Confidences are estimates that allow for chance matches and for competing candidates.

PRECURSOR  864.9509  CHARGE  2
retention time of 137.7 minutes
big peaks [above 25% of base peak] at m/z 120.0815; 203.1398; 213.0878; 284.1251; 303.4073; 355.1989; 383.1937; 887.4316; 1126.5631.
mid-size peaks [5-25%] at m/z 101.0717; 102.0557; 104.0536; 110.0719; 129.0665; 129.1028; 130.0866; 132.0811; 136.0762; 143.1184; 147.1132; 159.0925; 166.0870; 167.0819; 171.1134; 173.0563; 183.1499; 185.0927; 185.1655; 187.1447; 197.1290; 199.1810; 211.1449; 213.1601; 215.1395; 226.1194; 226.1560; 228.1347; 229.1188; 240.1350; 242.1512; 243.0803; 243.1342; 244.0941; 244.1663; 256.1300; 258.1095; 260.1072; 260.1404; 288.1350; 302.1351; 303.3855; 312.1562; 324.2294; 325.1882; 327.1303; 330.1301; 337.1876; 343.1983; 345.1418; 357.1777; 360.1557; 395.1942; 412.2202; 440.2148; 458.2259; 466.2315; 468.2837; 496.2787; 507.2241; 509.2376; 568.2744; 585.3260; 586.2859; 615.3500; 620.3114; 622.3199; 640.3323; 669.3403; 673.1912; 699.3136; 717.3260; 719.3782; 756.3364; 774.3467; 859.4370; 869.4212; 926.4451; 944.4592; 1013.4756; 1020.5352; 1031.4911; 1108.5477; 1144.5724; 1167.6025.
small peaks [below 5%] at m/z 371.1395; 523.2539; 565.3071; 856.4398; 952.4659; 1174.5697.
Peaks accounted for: 203.1398: y2 +LA, 585.3260: y6, 173.0563: b2 +DG, 244.0941: b3 +A, 345.1418: b4 +T, 458.2259: b5 +L, 586.2859: b6 +Q, 717.3260: b7 +M, 774.3467: b8 +G, 887.4316: b9 +I, 944.4592: b10 +G, 1031.4911: b11 +S, 1144.5724: b12 +I, 327.1303: b4-H2O, 440.2148: b5-H2O, 568.2744: b6-H2O, 699.3136: b7-H2O, 756.3364: b8-H2O, 869.4212: b9-H2O, 926.4451: b10-H2O, 1013.4756: b11-H2O, 1126.5631: b12-H2O, 859.4370: a9, 856.4398: precursor-NH3^2, 228.1347: internal-GIG, 284.1251: internal-PDA, 325.1882: internal-TLQ-H2O, 343.1983: internal-TLQ, 355.1989: internal-GSIP, 383.1937: internal-PDAV, 496.2787: internal-PDAVL, 101.0717: immonium Q, 104.0536: immonium M
Likeliest peptide: DGATLQMGIGSIPDAVLA
Conf.: near certain
Lower-ranked matches: -
Species: Drosophila melanogaster | Cleavage: one end was not made by the enzyme | Residues whose order the peaks leave open: D1-G2, P13-V16, L17-A18

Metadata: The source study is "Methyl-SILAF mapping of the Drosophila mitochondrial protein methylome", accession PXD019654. This one is from Drosophila melanogaster. For digestion, trypsin was used. How were the ions fragmented? By HCD.